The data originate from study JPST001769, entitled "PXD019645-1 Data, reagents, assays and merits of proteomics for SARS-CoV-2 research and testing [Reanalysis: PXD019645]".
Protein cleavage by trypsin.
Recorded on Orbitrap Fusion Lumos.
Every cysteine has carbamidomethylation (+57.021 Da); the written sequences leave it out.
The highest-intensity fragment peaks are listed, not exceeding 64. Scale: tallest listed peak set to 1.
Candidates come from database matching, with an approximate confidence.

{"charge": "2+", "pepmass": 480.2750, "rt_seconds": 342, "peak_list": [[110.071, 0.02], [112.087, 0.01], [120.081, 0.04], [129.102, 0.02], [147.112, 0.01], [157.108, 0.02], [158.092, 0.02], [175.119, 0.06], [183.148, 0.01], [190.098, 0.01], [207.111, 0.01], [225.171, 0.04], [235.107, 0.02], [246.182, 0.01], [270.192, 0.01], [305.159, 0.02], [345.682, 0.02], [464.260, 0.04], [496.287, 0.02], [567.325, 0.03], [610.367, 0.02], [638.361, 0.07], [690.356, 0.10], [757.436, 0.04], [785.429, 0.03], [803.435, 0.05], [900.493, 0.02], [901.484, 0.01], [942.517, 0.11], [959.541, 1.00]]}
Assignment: RLPEAAFR [firm, 99%]
Molecular formula: C43H70N14O11; Calculated monoisotopic mass: 958.5348 Da; Precursor mass error: +0.6 ppm; Intensity explained: 84%; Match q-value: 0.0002; Observed mass: 958.535 Da; Residues whose order the peaks leave open: P3-E4
Peak identities: {"immonium R-NH3": 112.087, "immonium F": 120.081, "y1-H2O": 157.108, "y1-NH3": 158.092, "y1": 175.119, "b2": 270.192, "y2-NH3": 305.159, "y6++": 345.682, "y4": 464.260, "b4": 496.287, "b5": 567.325, "a6": 610.367, "b6": 638.361, "y6": 690.356, "a7": 757.436, "b7": 785.429, "y7": 803.435, "precursor": 959.541}